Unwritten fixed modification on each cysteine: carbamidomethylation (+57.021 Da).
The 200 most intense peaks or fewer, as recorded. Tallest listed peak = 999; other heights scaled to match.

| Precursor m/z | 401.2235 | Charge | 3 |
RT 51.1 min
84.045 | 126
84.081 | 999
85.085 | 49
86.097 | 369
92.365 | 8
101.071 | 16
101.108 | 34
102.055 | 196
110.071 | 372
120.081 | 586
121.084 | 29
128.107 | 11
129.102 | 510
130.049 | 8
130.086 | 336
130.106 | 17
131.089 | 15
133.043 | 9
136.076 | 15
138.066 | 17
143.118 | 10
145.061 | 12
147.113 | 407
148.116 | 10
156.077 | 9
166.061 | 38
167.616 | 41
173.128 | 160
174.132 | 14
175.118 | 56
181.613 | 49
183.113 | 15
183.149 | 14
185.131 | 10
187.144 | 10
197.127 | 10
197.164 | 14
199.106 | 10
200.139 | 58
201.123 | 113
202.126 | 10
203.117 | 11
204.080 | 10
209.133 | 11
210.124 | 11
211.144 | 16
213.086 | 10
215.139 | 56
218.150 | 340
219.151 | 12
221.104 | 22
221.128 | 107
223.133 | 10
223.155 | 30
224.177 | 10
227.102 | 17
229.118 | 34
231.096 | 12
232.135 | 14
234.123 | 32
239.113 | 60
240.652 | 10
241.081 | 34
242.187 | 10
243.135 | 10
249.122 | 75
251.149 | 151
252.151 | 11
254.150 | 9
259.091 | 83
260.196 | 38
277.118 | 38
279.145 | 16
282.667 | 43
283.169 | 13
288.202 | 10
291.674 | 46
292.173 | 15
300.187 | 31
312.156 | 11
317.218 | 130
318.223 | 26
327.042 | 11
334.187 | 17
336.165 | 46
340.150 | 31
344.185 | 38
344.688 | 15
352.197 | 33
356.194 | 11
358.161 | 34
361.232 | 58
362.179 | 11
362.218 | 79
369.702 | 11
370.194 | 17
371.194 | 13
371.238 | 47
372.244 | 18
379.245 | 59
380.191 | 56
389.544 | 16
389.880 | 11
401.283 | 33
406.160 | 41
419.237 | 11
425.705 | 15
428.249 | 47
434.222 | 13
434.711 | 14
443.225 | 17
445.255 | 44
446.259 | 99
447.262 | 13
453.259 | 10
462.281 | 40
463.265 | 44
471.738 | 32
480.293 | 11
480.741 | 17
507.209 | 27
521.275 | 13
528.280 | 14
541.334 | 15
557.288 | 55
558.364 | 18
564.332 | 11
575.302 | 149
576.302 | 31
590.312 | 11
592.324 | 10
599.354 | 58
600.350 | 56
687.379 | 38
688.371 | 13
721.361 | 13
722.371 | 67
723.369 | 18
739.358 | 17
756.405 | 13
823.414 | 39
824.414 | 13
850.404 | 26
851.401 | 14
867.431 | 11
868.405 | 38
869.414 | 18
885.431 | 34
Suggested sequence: KLHTFEEVAK
Certainty: 99%
Mods: none | Elemental formula: C55H88N14O16 | Mass error: -1.3 ppm | Intensity explained: 79% | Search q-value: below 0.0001 | Residues whose order the peaks leave open: K1-L2
Identified fragments:
84.045: immonium E-H2O
84.081: immonium K-NH3
85.085: immonium K-NH3 M+1
86.097: immonium L/I
101.108: a1
102.055: immonium E
110.071: immonium H
120.081: immonium F
121.084: immonium F M+1
129.102: y1-H2O
130.086: y1-NH3
130.106: y1-H2O M+1
131.089: y1-NH3 M+1
147.113: y1
148.116: y1 M+1
181.613: b3-NH3++
200.139: y2-H2O
201.123: y2-NH3
202.126: y2-NH3 M+1
218.150: y2
219.151: y2 M+1
221.104: internal HT-H2O
221.128: internal TF-CO
223.155: internal LH-CO
224.177: b2-H2O
229.118: internal EV
231.096: internal EE-CO
232.135: b4-NH3++
239.113: internal HT
240.652: b4++
241.081: internal EE-H2O
242.187: b2
249.122: internal TF
251.149: internal LH
252.151: internal LH M+1
259.091: internal EE
277.118: internal FE
317.218: y3
318.223: y3 M+1
334.187: internal LHT-H2O
340.150: internal EEV-H2O
352.197: internal LHT
358.161: internal EEV
361.232: b3-H2O
362.218: b3-NH3
369.702: b6-H2O++
370.194: b6-NH3++
379.245: b3
406.160: internal FEE
428.249: y4-H2O
434.222: b7-H2O++
434.711: b7-NH3++
443.225: b7++
446.259: y4
447.262: y4 M+1
462.281: b4-H2O
463.265: b4-NH3
471.738: y8-H2O++
480.293: b4
480.741: y8++
507.209: internal TFEE
528.280: b9++
557.288: y5-H2O
575.302: y5
576.302: y5 M+1
722.371: y6
723.369: y6 M+1
756.405: b6
823.414: y7
824.414: y7 M+1
867.431: b7-H2O

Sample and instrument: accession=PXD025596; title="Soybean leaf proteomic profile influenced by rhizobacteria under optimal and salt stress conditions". Taxonomy: Glycine max. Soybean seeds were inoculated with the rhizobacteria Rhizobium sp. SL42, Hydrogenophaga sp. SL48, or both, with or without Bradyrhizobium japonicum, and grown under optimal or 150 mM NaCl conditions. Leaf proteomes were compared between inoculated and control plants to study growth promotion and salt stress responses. Experimental condition: material: leaf; setting: growth chamber, vermiculite; time: 28 days after planting. The peptides come from proteins digested with trypsin. MS used: Q Exactive HF.